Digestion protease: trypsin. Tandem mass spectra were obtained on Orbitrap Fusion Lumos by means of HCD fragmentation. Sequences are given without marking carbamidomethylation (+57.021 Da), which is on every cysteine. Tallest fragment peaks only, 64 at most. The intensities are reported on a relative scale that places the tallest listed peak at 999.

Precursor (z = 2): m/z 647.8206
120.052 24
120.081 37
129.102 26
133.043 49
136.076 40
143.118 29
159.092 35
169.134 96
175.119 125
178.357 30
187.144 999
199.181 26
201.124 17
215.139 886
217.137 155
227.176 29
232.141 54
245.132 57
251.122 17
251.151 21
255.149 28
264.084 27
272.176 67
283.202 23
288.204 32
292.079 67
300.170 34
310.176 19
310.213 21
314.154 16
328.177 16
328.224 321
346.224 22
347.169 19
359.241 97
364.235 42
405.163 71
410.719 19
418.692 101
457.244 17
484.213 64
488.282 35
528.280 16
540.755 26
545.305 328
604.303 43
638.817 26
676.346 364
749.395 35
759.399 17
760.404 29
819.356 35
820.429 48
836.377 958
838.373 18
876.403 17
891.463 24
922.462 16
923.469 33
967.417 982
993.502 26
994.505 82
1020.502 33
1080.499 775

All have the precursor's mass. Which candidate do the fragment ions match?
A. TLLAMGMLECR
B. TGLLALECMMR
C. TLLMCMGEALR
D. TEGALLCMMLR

Choice C, TLLMCMGEALR. Matches among the b and y ions: 7 for A, 1 for B, 14 for C and 3 for D.

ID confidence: confident
Fragment matches:
mz,ion
133.043,C(cam) immonium
175.119,y1+
187.144,a2+
199.181,int LL-CO
215.139,b2+
217.137,int LM-CO
227.176,int LL
245.132,int LM
264.084,int MC-CO
288.204,y2+
292.079,int MC
310.213,b3-H2O+
328.224,b3+
359.241,y3+
405.163,int LMC
418.692,y7++
484.213,y8++
488.282,y4+
528.280,y5-NH3+
540.755,y9++
545.305,y5+
638.817,parent-H2O++
676.346,y6+
819.356,y7-NH3+
836.377,y7+
967.417,y8+
1080.499,y9+
Probably mixed in: HLIPSSNAVESTVFFYK [z=3] - b2+ 251.151, y2+ 310.176, b3+ 364.235, y3+ 457.244, b7+ 749.395, b8+ 820.429, y7+ 891.463, y8+ 1020.502